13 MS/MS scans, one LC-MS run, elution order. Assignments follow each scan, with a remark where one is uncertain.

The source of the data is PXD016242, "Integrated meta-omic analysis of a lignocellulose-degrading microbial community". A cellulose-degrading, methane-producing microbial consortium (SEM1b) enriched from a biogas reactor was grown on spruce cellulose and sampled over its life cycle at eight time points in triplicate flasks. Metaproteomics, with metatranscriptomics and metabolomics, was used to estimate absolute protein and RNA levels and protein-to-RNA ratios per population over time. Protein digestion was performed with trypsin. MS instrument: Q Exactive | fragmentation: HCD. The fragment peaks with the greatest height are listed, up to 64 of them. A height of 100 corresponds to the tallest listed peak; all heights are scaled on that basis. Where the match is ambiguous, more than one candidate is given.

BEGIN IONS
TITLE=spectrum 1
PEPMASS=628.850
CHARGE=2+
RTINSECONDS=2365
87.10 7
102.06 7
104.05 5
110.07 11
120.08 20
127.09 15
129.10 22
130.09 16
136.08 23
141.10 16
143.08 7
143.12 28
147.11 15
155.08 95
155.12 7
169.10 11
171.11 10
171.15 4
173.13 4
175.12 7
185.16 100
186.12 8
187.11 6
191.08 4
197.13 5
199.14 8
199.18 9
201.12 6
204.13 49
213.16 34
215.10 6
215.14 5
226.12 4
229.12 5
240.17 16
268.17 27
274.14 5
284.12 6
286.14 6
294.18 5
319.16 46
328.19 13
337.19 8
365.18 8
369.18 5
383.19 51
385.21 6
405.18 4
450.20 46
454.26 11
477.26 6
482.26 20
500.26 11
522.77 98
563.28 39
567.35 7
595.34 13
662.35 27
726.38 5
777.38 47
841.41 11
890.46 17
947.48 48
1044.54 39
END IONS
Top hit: VLPGIDVLMDK[Carbamidomethyl]
Conf.: 0.40
Other candidates: VLPGIDVLMD[Carbamidomethyl]K [0.35]
Fragment annotation for the leading candidate:
- 204.13: y1
- 319.16: y2
- 450.20: y3
- 563.28: y4
- 662.35: y5
- 777.38: y6
- 890.46: y7
- 947.48: y8
- 1044.54: y9
- 522.77: y9²⁺
- 213.16: b2
- 595.34: b6
- 186.12: y1-H2O
- 187.11: y1-NH3
- 185.16: a2
- 567.35: a6
- 127.09: internal-PG-CO
- 143.12: internal-GI-CO
- 155.08: internal-PG
- 171.11: internal-GI
- 201.12: internal-ID-CO
- 215.10: internal-DV
- 229.12: internal-ID
- 268.17: internal-LPG
- 286.14: internal-GID
- 328.19: internal-IDV
- 383.19: internal-PGID
- 385.21: internal-GIDV
- 482.26: internal-PGIDV
- 104.05: imm(M)

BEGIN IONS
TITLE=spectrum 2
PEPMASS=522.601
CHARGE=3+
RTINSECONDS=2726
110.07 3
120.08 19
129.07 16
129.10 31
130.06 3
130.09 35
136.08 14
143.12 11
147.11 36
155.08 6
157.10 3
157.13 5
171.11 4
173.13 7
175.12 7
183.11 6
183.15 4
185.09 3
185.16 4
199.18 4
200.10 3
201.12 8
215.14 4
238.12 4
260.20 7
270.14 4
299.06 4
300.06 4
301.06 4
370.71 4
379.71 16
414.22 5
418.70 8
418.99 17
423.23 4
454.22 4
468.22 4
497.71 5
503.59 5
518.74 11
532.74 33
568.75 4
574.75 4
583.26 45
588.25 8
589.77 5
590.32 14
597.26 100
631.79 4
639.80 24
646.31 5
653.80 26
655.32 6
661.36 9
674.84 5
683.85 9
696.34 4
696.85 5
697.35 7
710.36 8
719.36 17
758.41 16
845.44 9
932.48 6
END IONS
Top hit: GAATNAVQIAEELIK with a calcium ion in place of two protons (+37.947 Da) (unlocalised)
Conf.: 0.25
Other candidates: -
Fragment annotation:
- 147.11: y1
- 260.20: y2
- 683.85: y12²⁺
- 719.36: y13²⁺
- 503.59: y14³⁺
- 129.07: b2
- 200.10: b3
- 129.10: y1-H2O
- 130.09: y1-NH3
- 674.84: y12-H2O²⁺
- 710.36: y13-H2O²⁺
- 468.22: b6-H2O

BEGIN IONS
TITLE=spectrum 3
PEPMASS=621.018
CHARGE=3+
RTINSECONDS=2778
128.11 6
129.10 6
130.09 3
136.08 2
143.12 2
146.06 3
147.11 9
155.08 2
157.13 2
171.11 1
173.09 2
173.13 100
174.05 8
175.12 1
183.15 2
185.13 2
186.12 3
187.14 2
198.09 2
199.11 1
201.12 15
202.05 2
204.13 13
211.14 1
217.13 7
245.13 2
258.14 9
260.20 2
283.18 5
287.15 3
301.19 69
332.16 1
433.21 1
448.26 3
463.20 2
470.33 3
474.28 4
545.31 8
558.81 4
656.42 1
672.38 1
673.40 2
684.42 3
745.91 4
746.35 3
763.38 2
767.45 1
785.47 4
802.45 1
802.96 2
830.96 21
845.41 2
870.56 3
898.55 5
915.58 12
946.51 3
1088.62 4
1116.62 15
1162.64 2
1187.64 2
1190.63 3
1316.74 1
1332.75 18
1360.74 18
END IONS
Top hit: SIGLFRPITIW[Dioxidation]PFPGK
Conf.: 0.90
Other candidates: -
Explained intensity: 69%
Fragment annotation:
- 147.11: y1
- 204.13: y2
- 301.19: y3
- 448.26: y4
- 545.31: y5
- 763.38: y6
- 1187.64: y10
- 672.38: y11²⁺
- 745.91: y12²⁺
- 802.45: y13²⁺
- 830.96: y14²⁺
- 201.12: b2
- 258.14: b3
- 1316.74: b11
- 129.10: y1-H2O
- 130.09: y1-NH3
- 186.12: y2-H2O
- 283.18: y3-H2O
- 746.35: y6-NH3
- 173.13: a2
- 143.12: internal-IG-CO
- 155.08: internal-PG
- 171.11: internal-IG
- 183.15: internal-PI-CO
- 211.14: internal-PI
- 217.13: internal-PF-CO
- 245.13: internal-PF
- 332.16: internal-IW[Dioxidation]
- 433.21: internal-TIW[Dioxidation]
- 463.20: internal-W[Dioxidation]PF
- 474.28: internal-GLFR
- 802.96: y13²⁺ 13C

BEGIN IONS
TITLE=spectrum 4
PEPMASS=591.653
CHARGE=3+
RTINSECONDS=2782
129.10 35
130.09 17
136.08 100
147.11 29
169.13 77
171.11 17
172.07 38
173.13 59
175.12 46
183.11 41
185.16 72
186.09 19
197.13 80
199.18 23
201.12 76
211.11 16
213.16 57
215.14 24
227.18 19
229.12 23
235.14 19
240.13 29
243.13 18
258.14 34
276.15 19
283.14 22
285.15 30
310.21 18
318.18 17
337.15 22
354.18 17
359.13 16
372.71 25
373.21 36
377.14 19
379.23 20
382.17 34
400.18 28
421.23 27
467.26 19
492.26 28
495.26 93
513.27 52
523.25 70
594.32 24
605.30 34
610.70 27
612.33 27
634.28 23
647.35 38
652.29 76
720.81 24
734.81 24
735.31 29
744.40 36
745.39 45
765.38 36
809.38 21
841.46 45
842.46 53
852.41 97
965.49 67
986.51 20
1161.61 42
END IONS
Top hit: EVGNIVPVISIEGW[Trp->Kynurenin]EK
Conf.: 0.90
Other candidates: -
Explained intensity: 42%
Fragment annotation:
- 147.11: y1
- 276.15: y2
- 523.25: y4
- 652.29: y5
- 765.38: y6
- 852.41: y7
- 965.49: y8
- 1161.61: y10
- 229.12: b2
- 400.18: b4
- 513.27: b5
- 612.33: b6
- 129.10: y1-H2O
- 130.09: y1-NH3
- 634.28: y5-H2O
- 211.11: b2-H2O
- 382.17: b4-H2O
- 495.26: b5-H2O
- 594.32: b6-H2O
- 201.12: a2
- 258.14: a3
- 285.15: internal-GNI
- 310.21: internal-IVP
- 359.13: internal-EGW[Trp->Kynurenin]-H2O
- 377.14: internal-EGW[Trp->Kynurenin]

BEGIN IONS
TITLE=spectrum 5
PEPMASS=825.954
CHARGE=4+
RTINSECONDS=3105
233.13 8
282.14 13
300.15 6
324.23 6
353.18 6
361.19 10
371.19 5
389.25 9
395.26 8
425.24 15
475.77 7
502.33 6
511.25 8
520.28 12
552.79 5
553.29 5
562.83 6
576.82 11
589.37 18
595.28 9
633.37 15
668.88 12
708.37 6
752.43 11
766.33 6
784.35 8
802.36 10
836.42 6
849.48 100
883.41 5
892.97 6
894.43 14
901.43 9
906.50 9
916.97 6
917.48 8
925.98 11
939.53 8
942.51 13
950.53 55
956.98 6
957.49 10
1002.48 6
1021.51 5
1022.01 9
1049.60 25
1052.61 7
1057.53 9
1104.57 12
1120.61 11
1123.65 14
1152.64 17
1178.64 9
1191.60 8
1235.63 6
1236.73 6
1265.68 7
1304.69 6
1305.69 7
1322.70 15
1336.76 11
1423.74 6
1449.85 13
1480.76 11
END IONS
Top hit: NVFENKPLPIIAIPTTAGTGSEVTPYSILTR at M+1
Conf.: 0.99
Other candidates: -
Explained intensity: 67%
Fragment annotation:
- 389.25: y3
- 502.33: y4
- 589.37: y5
- 752.43: y6
- 849.48: y7
- 425.24: y7²⁺
- 950.53: y8
- 475.77: y8²⁺
- 1049.60: y9
- 1178.64: y10
- 1265.68: y11
- 1322.70: y12
- 1423.74: y13
- 1480.76: y14
- 925.98: y18²⁺
- 361.19: b3
- 942.51: b8
- 520.28: b9²⁺
- 1152.64: b10
- 576.82: b10²⁺
- 633.37: b11²⁺
- 1336.76: b12
- 668.88: b12²⁺
- 1449.85: b13
- 1304.69: y12-H2O
- 916.97: y18-H2O²⁺
- 282.14: internal-PTT-H2O
- 300.15: internal-PTT
- 324.23: internal-LPI
- 371.19: internal-PTTA
- 395.26: internal-PIIA
- 917.48: y18-H2O²⁺ 13C
- 1305.69: y12-H2O 13C

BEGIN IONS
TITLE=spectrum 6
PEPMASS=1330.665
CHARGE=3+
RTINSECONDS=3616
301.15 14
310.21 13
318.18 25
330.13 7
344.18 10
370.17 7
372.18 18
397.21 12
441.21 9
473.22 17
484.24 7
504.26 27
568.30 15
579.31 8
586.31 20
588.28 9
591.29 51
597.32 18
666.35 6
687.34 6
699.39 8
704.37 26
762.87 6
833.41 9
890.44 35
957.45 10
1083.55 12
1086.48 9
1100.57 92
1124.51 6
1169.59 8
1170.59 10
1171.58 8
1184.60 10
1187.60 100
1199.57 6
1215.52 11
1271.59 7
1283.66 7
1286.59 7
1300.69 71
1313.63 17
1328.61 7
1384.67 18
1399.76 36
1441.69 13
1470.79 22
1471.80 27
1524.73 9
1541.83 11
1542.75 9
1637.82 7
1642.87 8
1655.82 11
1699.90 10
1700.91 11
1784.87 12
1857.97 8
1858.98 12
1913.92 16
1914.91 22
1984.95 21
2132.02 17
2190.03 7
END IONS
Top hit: ITIEEIYNAHEAGTLEEAFGTGTAAVISPIGELSWNGK at M+1
Conf.: 0.99
Other candidates: -
Explained intensity: 89%
Fragment annotation:
- 318.18: y3
- 504.26: y4
- 591.29: y5
- 704.37: y6
- 833.41: y7
- 890.44: y8
- 1100.57: y10
- 1187.60: y11
- 1300.69: y12
- 1399.76: y13
- 1470.79: y14
- 1541.83: y15
- 1642.87: y16
- 1699.90: y17
- 1857.97: y19
- 586.31: b5
- 699.39: b6
- 1184.60: b10
- 1313.63: b11
- 1384.67: b12
- 1441.69: b13
- 1542.75: b14
- 1655.82: b15
- 1784.87: b16
- 1913.92: b17
- 957.45: b17²⁺
- 1984.95: b18
- 2132.02: b19
- 301.15: y3-NH3
- 687.34: y6-NH3
- 344.18: y6-NH3²⁺
- 1083.55: y10-NH3
- 1169.59: y11-H2O
- 1283.66: y12-NH3
- 310.21: b3-H2O
- 568.30: b5-H2O
- 1524.73: b14-H2O
- 762.87: b14-H2O²⁺
- 1637.82: b15-H2O
- 330.13: internal-EEA
- 372.18: internal-IEE
- 397.21: internal-PIGE
- 473.22: internal-TIEE
- 597.32: internal-PIGELS
- 1170.59: y11-H2O 13C
- 1471.80: y14 13C
- 1700.91: y17 13C
- 1858.98: y19 13C
- 1914.91: b17 13C

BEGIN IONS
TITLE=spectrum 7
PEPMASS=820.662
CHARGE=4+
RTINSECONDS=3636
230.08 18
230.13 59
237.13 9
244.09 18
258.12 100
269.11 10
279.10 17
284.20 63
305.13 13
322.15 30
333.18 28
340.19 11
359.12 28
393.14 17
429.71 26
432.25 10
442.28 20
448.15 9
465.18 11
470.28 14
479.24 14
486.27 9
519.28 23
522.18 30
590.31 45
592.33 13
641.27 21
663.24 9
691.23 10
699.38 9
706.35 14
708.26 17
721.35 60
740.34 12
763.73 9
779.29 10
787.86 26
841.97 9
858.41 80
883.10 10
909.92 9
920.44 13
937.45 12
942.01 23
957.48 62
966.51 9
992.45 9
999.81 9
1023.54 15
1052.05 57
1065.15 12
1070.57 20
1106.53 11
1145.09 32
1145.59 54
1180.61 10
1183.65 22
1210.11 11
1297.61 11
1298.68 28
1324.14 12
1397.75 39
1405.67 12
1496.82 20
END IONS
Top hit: LVAWYDNEWGYSNK[Carbamidomethyl]VVDLIVHMASVDAK
Conf.: 0.70
Other candidates: -
Fragment annotation:
- 333.18: y3
- 432.25: y4
- 519.28: y5
- 590.31: y6
- 721.35: y7
- 858.41: y8
- 429.71: y8²⁺
- 957.48: y9
- 479.24: y9²⁺
- 1070.57: y10
- 1183.65: y11
- 592.33: y11²⁺
- 1298.68: y12
- 1397.75: y13
- 699.38: y13²⁺
- 1496.82: y14
- 942.01: y17²⁺
- 1023.54: y18²⁺
- 1052.05: y19²⁺
- 1145.09: y20²⁺
- 763.73: y20³⁺
- 1324.14: y23²⁺
- 883.10: y23³⁺
- 1405.67: y24²⁺
- 937.45: y24³⁺
- 284.20: b3
- 470.28: b4
- 442.28: a4
- 230.08: internal-DN
- 230.13: internal-AW-CO
- 237.13: internal-VH
- 244.09: internal-NE
- 258.12: internal-AW
- 269.11: internal-HM
- 279.10: internal-YD
- 359.12: internal-DNE
- 393.14: internal-YDN
- 465.18: internal-WYD
- 486.27: internal-SNK[Carbamidomethyl]V
- 522.18: internal-YDNE
- 1145.59: y20²⁺ 13C

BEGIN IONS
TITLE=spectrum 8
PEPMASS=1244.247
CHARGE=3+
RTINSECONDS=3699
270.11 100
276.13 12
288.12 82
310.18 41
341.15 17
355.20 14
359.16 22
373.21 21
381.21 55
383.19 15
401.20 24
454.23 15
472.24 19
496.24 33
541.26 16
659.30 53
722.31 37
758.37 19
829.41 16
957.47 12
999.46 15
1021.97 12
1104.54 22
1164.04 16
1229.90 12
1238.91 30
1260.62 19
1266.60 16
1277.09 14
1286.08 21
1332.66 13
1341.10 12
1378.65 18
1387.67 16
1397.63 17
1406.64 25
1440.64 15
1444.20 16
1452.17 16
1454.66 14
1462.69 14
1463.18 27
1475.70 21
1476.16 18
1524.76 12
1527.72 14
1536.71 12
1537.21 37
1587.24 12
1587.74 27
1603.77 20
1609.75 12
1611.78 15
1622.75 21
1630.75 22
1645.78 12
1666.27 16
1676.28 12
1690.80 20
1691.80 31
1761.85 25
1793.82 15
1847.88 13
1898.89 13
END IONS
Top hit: GTEIASTFLNQGADIIYHASGASGAGVFQAVYDAYK plus a potassium ion in place of a proton (+37.956 Da), site not determined
Conf.: 0.90
Other candidates: -
Fragment annotation:
- 310.18: y2
- 381.21: y3
- 496.24: y4
- 659.30: y5
- 758.37: y6
- 829.41: y7
- 957.47: y8
- 1104.54: y9
- 1260.62: y11
- 1475.70: y14
- 1603.77: y16
- 1690.80: y17
- 1761.85: y18
- 1898.89: y19
- 1462.69: y28²⁺
- 288.12: b3
- 401.20: b4
- 472.24: b5
- 1536.71: b31²⁺
- 1397.63: y27-NH3²⁺
- 270.11: b3-H2O
- 383.19: b4-H2O
- 454.23: b5-H2O
- 541.26: b6-H2O
- 1527.72: b31-H2O²⁺
- 1609.75: b32-NH3²⁺
- 373.21: a4
- 276.13: internal-FQ
- 1463.18: y28²⁺ 13C
- 1537.21: b31²⁺ 13C
- 1691.80: y17 13C

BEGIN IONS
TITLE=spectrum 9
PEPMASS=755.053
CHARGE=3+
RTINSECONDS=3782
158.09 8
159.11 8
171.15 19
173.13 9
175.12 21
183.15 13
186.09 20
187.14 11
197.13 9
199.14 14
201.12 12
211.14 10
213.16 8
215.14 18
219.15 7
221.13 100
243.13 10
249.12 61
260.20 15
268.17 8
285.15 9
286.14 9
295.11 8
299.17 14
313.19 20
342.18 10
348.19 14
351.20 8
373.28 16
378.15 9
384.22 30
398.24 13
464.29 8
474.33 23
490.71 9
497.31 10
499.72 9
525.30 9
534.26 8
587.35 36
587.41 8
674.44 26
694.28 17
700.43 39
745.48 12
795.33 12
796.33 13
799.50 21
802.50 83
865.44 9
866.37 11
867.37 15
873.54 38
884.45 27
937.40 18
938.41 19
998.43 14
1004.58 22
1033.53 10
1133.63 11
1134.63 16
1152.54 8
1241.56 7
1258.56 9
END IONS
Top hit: TFVGEFM[Oxidation]TSIEMAGASITLLK at M+1
Conf.: 0.99
Other candidates: -
Explained intensity: 50%
Fragment annotation:
- 260.20: y2
- 373.28: y3
- 187.14: y3²⁺
- 474.33: y4
- 587.41: y5
- 674.44: y6
- 745.48: y7
- 802.50: y8
- 873.54: y9
- 1004.58: y10
- 1133.63: y11
- 249.12: b2
- 348.19: b3
- 534.26: b5
- 1258.56: b11
- 998.43: b9-H2O
- 221.13: a2
- 173.13: internal-SI-CO
- 197.13: internal-IT-H2O
- 201.12: internal-SI
- 215.14: internal-IT
- 243.13: internal-IE
- 286.14: internal-VGE
- 295.11: internal-FM[Oxidation]
- 1134.63: y11 13C

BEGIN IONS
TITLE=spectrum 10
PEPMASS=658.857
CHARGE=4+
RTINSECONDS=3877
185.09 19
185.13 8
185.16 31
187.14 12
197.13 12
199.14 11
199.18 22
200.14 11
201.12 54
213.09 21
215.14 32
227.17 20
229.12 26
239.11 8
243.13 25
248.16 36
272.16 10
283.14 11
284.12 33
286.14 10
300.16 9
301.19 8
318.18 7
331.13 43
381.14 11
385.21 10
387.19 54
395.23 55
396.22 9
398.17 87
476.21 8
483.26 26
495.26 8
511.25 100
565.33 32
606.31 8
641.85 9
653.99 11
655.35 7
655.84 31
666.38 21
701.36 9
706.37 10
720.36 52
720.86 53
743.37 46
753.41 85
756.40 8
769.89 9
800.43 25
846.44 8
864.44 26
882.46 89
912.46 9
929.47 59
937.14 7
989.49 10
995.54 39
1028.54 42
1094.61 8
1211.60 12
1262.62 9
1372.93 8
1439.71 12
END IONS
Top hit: DPANIPW[Trp->Kynurenin]KDLGVEVVIESTGLFTK
Conf.: 0.80
Other candidates: -
Fragment annotation:
- 248.16: y2
- 395.23: y3
- 565.33: y5
- 666.38: y6
- 753.41: y7
- 882.46: y8
- 995.54: y9
- 1094.61: y10
- 213.09: b2
- 284.12: b3
- 398.17: b4
- 511.25: b5
- 1211.60: b11
- 606.31: b11²⁺
- 655.84: b12²⁺
- 1439.71: b13
- 720.36: b13²⁺
- 769.89: b14²⁺
- 864.44: y8-H2O
- 381.14: b4-NH3
- 185.09: a2
- 483.26: a5
- 199.14: internal-VV
- 201.12: internal-DL-CO
- 215.14: internal-IE-CO
- 229.12: internal-DL
- 243.13: internal-IE
- 272.16: internal-TGL
- 283.14: internal-PAN
- 286.14: internal-DLG
- 318.18: internal-GLF
- 385.21: internal-DLGV
- 396.22: internal-PANI
- 701.36: internal-PW[Trp->Kynurenin]KDLG
- 720.86: b13²⁺ 13C

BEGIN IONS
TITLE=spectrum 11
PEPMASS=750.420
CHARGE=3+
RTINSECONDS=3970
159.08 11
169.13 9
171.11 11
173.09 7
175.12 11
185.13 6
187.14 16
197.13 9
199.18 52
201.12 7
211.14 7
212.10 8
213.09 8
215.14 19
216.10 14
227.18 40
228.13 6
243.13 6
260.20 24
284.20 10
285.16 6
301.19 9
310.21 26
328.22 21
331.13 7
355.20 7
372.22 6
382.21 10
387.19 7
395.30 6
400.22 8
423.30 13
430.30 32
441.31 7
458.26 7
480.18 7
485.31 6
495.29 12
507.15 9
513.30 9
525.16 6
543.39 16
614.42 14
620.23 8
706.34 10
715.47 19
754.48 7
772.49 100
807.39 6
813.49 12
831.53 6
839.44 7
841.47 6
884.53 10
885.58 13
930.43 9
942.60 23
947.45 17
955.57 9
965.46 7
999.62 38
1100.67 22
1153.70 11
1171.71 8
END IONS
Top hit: ILTIC[Trioxidation]NTGTLATGGIGTALGIIK
Conf.: 0.85
Other candidates: -
Explained intensity: 73%
Fragment annotation:
- 260.20: y2
- 187.14: y3²⁺
- 430.30: y4
- 543.39: y5
- 614.42: y6
- 715.47: y7
- 772.49: y8
- 885.58: y9
- 942.60: y10
- 999.62: y11
- 1100.67: y12
- 1171.71: y13
- 227.18: b2
- 328.22: b3
- 441.31: b4
- 706.34: b6
- 807.39: b7
- 965.46: b9
- 754.48: y8-H2O
- 1153.70: y13-H2O
- 310.21: b3-H2O
- 423.30: b4-H2O
- 947.45: b9-H2O
- 199.18: a2
- 159.08: internal-TG
- 171.11: internal-GI
- 173.09: internal-AT
- 185.13: internal-LA
- 197.13: internal-LT-H2O
- 215.14: internal-LT
- 216.10: internal-NT
- 228.13: internal-GGI
- 284.20: internal-LGI
- 285.16: internal-GGIG
- 480.18: internal-TIC[Trioxidation]N

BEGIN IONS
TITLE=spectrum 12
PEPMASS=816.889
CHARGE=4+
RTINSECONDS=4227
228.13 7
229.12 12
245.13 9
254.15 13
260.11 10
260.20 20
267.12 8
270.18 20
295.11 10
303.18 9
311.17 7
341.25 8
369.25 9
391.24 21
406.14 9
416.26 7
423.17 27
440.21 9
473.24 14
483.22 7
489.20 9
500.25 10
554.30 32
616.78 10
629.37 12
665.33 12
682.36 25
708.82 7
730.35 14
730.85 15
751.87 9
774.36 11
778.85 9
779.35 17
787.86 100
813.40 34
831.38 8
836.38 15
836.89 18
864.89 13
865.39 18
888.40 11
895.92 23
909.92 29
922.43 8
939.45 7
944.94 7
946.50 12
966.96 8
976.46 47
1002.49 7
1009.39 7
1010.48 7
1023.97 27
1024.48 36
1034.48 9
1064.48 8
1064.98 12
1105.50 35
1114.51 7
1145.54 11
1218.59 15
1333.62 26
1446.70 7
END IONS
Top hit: ASLNNPNVEVVGINDP[Oxidation]FIDLEYMQYMLK plus a sodium ion in place of a proton (+21.982 Da), site not determined
Conf.: 0.40
Other candidates: -
Fragment annotation:
- 260.20: y2
- 391.24: y3
- 554.30: y4
- 682.36: y5
- 813.40: y6
- 976.46: y7
- 1105.50: y8
- 1218.59: y9
- 500.25: b5
- 939.45: b9
- 665.33: y5-NH3
- 254.15: b3-H2O
- 483.22: b5-NH3
- 270.18: internal-VGI
- 311.17: internal-PNV
- 369.25: internal-VVGI
- 423.17: internal-YMQ
- 440.21: internal-PNVE

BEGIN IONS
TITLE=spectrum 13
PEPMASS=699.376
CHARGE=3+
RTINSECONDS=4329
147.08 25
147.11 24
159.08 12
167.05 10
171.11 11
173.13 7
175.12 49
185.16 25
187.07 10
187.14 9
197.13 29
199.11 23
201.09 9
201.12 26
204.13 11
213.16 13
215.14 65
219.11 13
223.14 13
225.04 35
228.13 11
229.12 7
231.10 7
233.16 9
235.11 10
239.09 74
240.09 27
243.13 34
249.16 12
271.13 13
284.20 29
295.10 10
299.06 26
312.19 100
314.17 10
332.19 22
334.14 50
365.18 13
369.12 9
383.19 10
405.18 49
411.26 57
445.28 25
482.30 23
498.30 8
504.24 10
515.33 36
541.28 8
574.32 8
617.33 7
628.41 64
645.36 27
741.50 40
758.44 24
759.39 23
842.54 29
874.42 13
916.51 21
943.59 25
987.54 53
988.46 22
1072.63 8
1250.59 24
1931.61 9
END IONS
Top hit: DAFAVIDFGSETTIINILR at M+1
Conf.: 0.99
Other candidates: -
Explained intensity: 28%
Fragment annotation:
- 175.12: y1
- 515.33: y4
- 628.41: y5
- 741.50: y6
- 842.54: y7
- 943.59: y8
- 1072.63: y9
- 187.07: b2
- 334.14: b3
- 405.18: b4
- 504.24: b5
- 617.33: b6
- 498.30: y4-NH3
- 159.08: a2
- 284.20: internal-AVI